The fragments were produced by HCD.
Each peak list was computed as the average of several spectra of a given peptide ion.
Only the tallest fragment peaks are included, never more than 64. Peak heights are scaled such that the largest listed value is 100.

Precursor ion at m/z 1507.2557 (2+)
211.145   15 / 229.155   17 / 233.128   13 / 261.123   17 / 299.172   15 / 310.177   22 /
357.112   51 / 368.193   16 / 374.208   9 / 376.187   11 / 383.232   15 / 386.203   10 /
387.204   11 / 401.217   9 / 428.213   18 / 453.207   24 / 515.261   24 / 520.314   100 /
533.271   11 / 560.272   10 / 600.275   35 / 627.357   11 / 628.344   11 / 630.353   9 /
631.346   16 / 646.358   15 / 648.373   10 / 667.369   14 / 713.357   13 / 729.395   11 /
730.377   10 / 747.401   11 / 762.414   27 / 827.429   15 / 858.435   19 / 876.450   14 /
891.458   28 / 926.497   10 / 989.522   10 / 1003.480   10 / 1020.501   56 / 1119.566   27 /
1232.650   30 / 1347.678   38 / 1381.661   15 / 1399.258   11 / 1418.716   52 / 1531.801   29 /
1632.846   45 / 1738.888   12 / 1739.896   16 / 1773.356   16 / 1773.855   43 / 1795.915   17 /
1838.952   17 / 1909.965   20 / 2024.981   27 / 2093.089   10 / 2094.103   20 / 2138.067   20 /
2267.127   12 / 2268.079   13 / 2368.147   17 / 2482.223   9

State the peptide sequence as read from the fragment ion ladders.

For precursor m/z 1507.2557 and charge 2+: neutral mass 3012.497 Da.

y series, C-terminal residue first, counted from water plus a proton (19.018):
y2 310.177: +291.159 = a gap that could be K + Y
y4 520.314: +210.137 = a gap that could be L/I + P
y5 648.373: +128.059 = Q
y6 762.414: +114.041 = N
y7 891.458: +129.044 = E
y8 1020.501: +129.043 = E
y9 1119.566: +99.065 = V
y10 1232.650: +113.084 = L/I
y11 1347.678: +115.028 = D
y12 1418.716: +71.038 = A
y13 1531.801: +113.085 = L/I
y14 1632.846: +101.045 = T
y15 1795.915: +163.069 = Y
y16 1909.965: +114.050 = N
y17 2024.981: +115.016 = D
y18 2138.067: +113.086 = L/I
y19 2267.127: +129.060 = E
What remains between the final y ion and the whole peptide (MH+)? 746.38 = an open gap

We read the b series from the N-terminus, starting from a proton (1.007):
b ion 299.172: +298.165 = an open gap
b ion 386.203: +87.031 = S
b ion 533.271: +147.068 = F
b ion 646.358: +113.087 = L/I
b ion 747.401: +101.043 = T
b ion 876.450: +129.049 = E
b ion 989.522: +113.072 = L/I
b ion 1381.661: +392.139 = an open gap

These singly charged ions give only part of the sequence: [298.165 Da]SFLTELDNYTLADLVEENQ[210.137 Da][291.159 Da]. Mass does not tell L from I, so L stands for either.

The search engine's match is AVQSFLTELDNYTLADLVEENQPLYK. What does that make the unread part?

Gap 298.165 -> AVQ (298.164)
Gap 210.137 -> PL (210.137)
Gap 291.159 -> YK (291.158)
The peptide's calculated mass is 3012.497 Da.

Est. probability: 0.99
Peak labels:
- 310.177: y2
- 520.314: y4
- 648.373: y5
- 762.414: y6
- 891.458: y7
- 1020.501: y8
- 1119.566: y9
- 1232.650: y10
- 1347.678: y11
- 1418.716: y12
- 1531.801: y13
- 1632.846: y14
- 1795.915: y15
- 1909.965: y16
- 2024.981: y17
- 2138.067: y18
- 2267.127: y19
- 2368.147: y20
- 299.172: b3
- 386.203: b4
- 533.271: b5
- 646.358: b6
- 747.401: b7
- 876.450: b8
- 989.522: b9
- 1381.661: b12
- 631.346: y5-NH3
- 1003.480: y8-NH3
- 368.193: b4-H2O
- 515.261: b5-H2O
- 628.344: b6-H2O
- 729.395: b7-H2O
- 730.377: b7-NH3
- 858.435: b8-H2O
- 211.145: PL internal
- 374.208: PLY internal